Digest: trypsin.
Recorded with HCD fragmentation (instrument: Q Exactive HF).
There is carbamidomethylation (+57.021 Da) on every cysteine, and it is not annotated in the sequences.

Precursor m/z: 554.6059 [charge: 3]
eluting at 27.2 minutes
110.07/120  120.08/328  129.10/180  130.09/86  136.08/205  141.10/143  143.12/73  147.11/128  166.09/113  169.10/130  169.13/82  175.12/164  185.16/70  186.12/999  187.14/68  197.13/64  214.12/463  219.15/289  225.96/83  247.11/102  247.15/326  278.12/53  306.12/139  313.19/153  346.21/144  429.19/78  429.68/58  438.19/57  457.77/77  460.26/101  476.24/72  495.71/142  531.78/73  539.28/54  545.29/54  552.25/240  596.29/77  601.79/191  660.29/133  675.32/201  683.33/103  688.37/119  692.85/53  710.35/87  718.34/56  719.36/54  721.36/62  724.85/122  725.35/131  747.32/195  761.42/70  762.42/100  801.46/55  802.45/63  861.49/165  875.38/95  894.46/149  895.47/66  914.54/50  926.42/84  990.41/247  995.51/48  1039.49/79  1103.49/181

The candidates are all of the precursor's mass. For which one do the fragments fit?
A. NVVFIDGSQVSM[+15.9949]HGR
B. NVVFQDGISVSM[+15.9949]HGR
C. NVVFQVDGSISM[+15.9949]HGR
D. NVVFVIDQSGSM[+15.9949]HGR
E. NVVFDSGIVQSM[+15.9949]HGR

D, i.e. NVVFVIDQSGSM[+15.9949]HGR. Ion types: b and y; matched: 8 for A, 7 for B, 7 for C, 15 for D and 7 for E.

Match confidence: almost certain
Matched peaks:
- a2, 186.12
- b2, 214.12
- imm(F), 120.08
- VF internal, 247.15
- VF-CO internal, 219.15
- y9, 990.41
- y10^2, 552.25
- y12^2, 675.32
- y7, 747.32
- y11^2, 601.79
- y10, 1103.49
- y1, 175.12
- b3, 313.19
- VVF internal, 346.21
- y9^2, 495.71
- y6, 660.29
- y13^2+i, 725.35
- y13^2, 724.85
- imm(H), 110.07
- b4, 460.26
- y8, 875.38
- y10-CH4SO, 1039.49
- y8-H2O^2, 429.19
- y6-CH4SO, 596.29
- y8-NH3^2, 429.68
- y8^2, 438.19
- y13-CH4SO^2, 692.85